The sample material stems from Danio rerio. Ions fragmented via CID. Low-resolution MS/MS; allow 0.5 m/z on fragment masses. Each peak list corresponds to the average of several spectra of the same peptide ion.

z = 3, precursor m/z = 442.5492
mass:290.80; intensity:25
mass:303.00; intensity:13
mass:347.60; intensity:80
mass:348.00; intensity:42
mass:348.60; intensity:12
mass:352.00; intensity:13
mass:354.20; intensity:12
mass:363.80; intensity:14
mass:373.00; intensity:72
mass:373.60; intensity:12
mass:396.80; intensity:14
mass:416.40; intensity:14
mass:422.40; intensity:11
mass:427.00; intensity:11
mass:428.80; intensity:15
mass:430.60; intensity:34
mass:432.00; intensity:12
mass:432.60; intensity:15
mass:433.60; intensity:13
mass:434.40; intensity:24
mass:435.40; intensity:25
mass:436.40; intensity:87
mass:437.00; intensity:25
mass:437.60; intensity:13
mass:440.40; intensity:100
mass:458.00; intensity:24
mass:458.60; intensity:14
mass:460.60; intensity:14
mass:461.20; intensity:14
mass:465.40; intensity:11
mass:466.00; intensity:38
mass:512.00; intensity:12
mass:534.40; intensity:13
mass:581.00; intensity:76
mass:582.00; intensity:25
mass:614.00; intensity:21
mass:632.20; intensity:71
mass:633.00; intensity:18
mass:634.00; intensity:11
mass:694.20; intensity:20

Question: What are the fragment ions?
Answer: 303.00 = y2, 466.00 = y3, 581.00 = y4, 694.20 = y5, 347.60 = y5²⁺, 440.40 = y7²⁺, 632.20 = b6, 373.00 = b7²⁺, 430.60 = b8²⁺, 512.00 = b9²⁺, 436.40 = p-H2O³⁺, 582.00 = y4 13C

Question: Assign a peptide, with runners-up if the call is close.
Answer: EQTSSVIDYQR
Probability correct: 99%

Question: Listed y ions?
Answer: y2, y3, y4, y5 and y7.

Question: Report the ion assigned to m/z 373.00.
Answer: m/z 373.00 is b7²⁺: the first 7 residues (EQTSSVI), charge 2+.